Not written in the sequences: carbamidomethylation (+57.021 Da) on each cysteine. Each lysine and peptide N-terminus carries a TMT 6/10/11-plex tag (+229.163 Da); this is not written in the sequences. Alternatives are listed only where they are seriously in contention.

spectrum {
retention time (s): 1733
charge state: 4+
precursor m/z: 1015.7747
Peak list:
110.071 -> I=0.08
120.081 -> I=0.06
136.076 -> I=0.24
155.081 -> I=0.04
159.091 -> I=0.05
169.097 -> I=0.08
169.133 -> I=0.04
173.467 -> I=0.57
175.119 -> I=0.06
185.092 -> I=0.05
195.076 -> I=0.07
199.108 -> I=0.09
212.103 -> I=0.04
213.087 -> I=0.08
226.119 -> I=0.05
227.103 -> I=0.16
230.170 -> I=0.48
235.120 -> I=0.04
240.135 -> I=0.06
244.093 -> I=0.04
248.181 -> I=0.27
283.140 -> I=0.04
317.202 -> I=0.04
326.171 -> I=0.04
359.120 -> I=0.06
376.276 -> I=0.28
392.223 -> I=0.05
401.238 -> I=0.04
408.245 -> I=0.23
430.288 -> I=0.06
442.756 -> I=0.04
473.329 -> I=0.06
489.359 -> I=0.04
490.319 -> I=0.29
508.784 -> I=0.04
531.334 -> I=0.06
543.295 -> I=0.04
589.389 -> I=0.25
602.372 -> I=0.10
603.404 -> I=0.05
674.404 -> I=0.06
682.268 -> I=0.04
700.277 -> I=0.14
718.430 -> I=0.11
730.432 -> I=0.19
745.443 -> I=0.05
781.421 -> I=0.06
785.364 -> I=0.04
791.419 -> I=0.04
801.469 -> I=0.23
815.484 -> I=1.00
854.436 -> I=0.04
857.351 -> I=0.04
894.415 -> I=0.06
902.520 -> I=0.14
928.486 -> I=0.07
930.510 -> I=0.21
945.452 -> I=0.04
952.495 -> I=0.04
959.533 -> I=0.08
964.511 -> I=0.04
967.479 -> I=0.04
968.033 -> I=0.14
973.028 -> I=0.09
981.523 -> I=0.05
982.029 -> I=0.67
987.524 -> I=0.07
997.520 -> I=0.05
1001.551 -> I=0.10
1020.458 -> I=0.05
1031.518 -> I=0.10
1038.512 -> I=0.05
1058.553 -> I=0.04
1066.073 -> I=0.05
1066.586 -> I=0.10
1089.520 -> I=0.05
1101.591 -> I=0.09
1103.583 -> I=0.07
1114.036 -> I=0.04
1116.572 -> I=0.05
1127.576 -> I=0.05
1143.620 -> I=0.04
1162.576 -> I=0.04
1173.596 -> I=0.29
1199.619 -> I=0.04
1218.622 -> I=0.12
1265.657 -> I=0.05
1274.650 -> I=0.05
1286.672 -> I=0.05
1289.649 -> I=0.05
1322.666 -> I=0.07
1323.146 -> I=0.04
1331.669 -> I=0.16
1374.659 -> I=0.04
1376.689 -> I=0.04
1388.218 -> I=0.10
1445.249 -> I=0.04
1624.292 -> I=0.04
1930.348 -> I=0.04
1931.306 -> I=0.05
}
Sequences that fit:
1) SLTAQATGGSNASSAAKPAATEDDLLGDADPEVNK	very high
PTMs: only the fixed ones
Precursor mass error: -3.8 ppm
Intensity explained: 45%
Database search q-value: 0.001
Residues whose order the peaks leave open: G9-S10, N11-L25
Peak annotations:
230.170	tag ion
240.135	internal-PAA
244.093	internal-GDA
317.202	b1
326.171	internal-PEV
359.120	internal-GDAD
376.276	y1
408.245	y5++
430.288	b2
490.319	y2
531.334	b3
589.389	y3
602.372	b4
718.430	y4
730.432	b5
801.469	b6
815.484	y5
902.520	b7
930.510	y6
959.533	b8
973.028	b17-NH3++
1001.551	y7
1103.583	b10
1116.572	y8
1173.596	y9
1199.619	b11-H2O
1286.672	y10
1322.666	b24-NH3++

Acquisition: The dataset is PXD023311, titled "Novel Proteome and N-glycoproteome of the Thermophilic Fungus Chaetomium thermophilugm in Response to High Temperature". Sample species: Thermochaetoides thermophila. Sample details: strain: CGMCC 3.17990; material: mycelium; medium: CCM medium; time: 3 days growth; temperature: 30, 50 and 55 °C mixed in one TMT set; fraction: 2. The protein sample was treated with trypsin for digestion. Peptides were fragmented with HCD and the spectra were recorded on Q Exactive Plus.